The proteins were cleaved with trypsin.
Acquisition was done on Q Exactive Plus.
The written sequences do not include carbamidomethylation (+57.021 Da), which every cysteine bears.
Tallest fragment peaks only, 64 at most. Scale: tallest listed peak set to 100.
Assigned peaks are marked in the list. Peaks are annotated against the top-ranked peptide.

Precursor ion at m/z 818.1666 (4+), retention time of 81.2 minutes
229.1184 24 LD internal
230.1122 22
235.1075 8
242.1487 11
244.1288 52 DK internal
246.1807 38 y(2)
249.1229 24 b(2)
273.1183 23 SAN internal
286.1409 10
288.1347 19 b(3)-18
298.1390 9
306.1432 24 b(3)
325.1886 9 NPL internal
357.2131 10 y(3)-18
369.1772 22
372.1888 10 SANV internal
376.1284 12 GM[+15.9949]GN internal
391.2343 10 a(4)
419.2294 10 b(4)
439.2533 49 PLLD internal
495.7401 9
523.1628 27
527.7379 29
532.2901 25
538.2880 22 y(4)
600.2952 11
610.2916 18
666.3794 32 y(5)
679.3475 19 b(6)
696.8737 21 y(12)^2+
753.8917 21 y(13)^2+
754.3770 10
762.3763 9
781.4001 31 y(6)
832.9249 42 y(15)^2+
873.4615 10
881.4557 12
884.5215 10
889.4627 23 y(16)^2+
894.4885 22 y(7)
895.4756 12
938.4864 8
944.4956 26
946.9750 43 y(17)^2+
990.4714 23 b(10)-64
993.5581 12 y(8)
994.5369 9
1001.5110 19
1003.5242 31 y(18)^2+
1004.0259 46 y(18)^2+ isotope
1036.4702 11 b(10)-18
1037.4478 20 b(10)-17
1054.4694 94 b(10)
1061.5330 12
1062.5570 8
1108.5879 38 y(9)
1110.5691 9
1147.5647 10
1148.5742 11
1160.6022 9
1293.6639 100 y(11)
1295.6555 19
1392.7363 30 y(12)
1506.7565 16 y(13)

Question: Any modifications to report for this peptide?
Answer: Yes, the peptide is modified: oxidation on M6 and oxidation on M8.

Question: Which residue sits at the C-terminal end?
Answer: Lysine, written K.

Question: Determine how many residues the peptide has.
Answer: Length: 30 residues.

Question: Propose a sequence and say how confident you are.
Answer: FTGLLM[+15.9949]GM[+15.9949]GNPLLDISANVGQDVLDKYEVK
Confidence: 99%

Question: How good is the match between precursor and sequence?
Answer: The deviation from the calculated m/z of 818.1663 is +0.4 ppm.

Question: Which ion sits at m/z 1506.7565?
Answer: m/z 1506.7565 is assigned as y(13), that is, the last 13 residues (NVGQDVLDKYEVK), charge 1+.

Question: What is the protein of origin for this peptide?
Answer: Adenosine kinase (PHATRDRAFT_51242, B7GCE4), residues 4 to 33.

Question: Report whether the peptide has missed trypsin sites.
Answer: Cleavage did not occur after K26; the total is 1.